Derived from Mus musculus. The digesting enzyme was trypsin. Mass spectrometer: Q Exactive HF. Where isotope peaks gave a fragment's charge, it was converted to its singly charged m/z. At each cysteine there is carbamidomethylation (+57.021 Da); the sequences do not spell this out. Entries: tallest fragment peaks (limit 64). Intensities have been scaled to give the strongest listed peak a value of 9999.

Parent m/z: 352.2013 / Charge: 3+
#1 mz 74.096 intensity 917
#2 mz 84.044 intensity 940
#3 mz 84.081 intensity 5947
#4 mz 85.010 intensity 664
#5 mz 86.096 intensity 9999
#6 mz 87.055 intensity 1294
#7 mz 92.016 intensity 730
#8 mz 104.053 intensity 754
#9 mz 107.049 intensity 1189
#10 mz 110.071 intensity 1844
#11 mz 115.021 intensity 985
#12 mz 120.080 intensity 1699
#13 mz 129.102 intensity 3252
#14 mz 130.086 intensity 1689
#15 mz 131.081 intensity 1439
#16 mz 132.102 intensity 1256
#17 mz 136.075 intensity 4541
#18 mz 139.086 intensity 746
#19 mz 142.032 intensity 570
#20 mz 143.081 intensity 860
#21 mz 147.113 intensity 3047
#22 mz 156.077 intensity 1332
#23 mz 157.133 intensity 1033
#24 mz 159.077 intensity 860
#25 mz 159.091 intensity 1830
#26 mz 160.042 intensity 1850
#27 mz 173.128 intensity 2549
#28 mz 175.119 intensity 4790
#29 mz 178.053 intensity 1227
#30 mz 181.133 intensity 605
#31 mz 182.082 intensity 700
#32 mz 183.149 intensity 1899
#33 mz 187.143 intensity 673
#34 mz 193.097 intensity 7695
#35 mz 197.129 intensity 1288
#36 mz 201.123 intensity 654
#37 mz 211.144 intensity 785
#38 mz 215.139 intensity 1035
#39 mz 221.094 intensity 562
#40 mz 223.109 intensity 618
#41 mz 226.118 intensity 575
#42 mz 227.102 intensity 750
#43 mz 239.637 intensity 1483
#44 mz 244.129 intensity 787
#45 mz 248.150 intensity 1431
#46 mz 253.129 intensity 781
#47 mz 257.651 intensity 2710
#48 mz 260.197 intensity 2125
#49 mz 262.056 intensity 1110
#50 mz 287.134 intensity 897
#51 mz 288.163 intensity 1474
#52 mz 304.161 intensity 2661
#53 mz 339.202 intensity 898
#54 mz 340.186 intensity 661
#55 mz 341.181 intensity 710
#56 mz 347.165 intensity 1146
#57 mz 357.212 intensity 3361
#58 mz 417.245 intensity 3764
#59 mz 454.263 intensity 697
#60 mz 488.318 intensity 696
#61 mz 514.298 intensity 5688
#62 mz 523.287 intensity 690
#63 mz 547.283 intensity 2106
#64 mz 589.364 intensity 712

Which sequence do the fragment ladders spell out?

At charge 3+, a precursor m/z of 352.2013 gives a neutral mass of 1053.582 Da.

y series, reading in from the C-terminus, initial value water plus a proton (19.018):
y1 175.119: +156.101 = R
y2 304.161: +129.042 = E
y3 417.245: +113.084 = L/I
y4 514.298: +97.053 = P
The gap from the last y ion to the whole peptide (MH+) is 540.29, which corresponds to unidentified residues

Reading the b ions from the N-terminus, with a proton (1.007) as the start:
b2 244.129: +243.122 = a gap that could be D + K, or R + S
b3 357.212: +113.083 = L/I
b4 454.263: +97.051 = P

Given the precursor mass, the b ion at 454.263 and the y ion at 514.298 break bonds that are 87.04 apart: S

What the steps support is <gap 243.122>LPSPLER; they leave the rest open. Read L as L or I.

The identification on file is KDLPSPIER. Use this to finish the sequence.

243.122 Da is KD, whose residues add up to 243.122.
Whole peptide: calculated 1053.582 Da, measured 1053.582.

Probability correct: 99%
What each peak is: 86.096: imm. L/I, 84.081: imm. K-NH3, 514.298: y4, 175.119: y1, 417.245: y3, 357.212: b3, 257.651: y4²⁺, 304.161: y2, 84.044: imm. E-H2O, 339.202: b3-H2O, 287.134: y2-NH3, 244.129: b2, 227.102: b2-NH3, 341.181: y6-NH3²⁺, 454.263: b4, 523.287: b5-H2O, 340.186: b3-NH3, 226.118: b2-H2O